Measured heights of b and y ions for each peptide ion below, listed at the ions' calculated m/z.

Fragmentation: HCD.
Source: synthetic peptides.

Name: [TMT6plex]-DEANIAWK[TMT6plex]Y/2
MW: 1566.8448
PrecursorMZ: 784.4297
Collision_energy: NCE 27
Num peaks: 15
345.197 180 b1
474.240 220 b2
539.339 260 y2
545.277 120 b3
659.320 280 b4
693.893 999 b8++
725.418 350 y3
772.404 450 b5
796.456 490 y4
843.441 410 b6
909.540 130 y5
1023.582 130 y6
1029.520 150 b7
1094.620 180 y7
1223.662 140 y8

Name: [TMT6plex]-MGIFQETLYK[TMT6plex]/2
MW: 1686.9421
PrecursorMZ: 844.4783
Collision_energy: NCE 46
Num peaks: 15
361.211 480 b1
376.276 340 y1
418.232 999 b2
531.316 519 b3
539.339 220 y2
652.423 80 y3
678.385 240 b4
753.471 70 y4
806.443 200 b5
882.513 30 y5
935.486 160 b6
1010.572 20 y6
1036.533 60 b7
1149.618 10 b8
1157.640 10 y7

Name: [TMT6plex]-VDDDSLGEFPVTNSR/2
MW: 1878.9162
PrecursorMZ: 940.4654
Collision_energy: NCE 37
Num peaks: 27
175.119 410 y1
262.151 160 y2
329.239 440 b1
376.194 130 y3
444.266 669 b2
477.242 190 y4
559.292 769 b3
560.293 90 y10++
576.310 100 y5
673.363 539 y6
674.319 979 b4
761.352 420 b5
820.431 619 y7
874.436 310 b6
931.457 709 b7
949.474 110 y8
1006.495 350 y9
1060.500 999 b8
1119.579 160 y10
1206.611 909 y11
1207.568 809 b9
1304.621 110 b10
1321.638 470 y12
1403.689 60 b11
1436.665 300 y13
1504.737 20 b12
1551.692 270 y14

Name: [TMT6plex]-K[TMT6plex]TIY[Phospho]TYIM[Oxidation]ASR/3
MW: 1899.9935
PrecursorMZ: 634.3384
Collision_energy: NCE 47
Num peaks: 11
175.119 999 y1
262.151 260 y2
294.218 380 b1++
333.188 410 y3
344.742 669 b2++
401.284 689 b3++
522.798 509 b4++
573.322 400 b5++
587.428 160 b1
654.854 160 b6++
1044.589 40 b4

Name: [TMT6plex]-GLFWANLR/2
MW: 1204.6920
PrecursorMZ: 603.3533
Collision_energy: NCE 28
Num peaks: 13
175.119 999 y1
287.192 250 b1
400.276 410 b2
460.261 90 y7++
473.283 170 y4
547.344 709 b3
659.362 270 y5
733.423 619 b4
804.461 470 b5
806.431 350 y6
918.503 609 b6
919.515 569 y7
1031.588 220 b7

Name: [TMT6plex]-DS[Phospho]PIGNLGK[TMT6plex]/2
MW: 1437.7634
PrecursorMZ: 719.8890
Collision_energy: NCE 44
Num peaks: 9
345.197 999 b1
376.276 450 y1
433.297 519 y2
512.195 50 b2
546.381 190 y3
660.424 110 y4
717.446 280 y5
830.530 40 y6
927.582 120 y7

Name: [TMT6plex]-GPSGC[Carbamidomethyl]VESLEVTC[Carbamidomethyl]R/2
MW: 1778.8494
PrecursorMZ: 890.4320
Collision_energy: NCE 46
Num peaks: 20
175.119 799 y1
287.192 549 b1
335.150 250 y2
384.244 40 b2
436.197 150 y3
471.276 240 b3
528.298 350 b4
535.266 310 y4
664.308 70 y5
688.329 999 b5
777.392 70 y6
787.397 340 b6
864.424 170 y7
916.440 390 b7
993.467 50 y8
1003.472 250 b8
1092.535 30 y9
1116.556 40 b9
1245.598 20 b10
1309.588 20 y11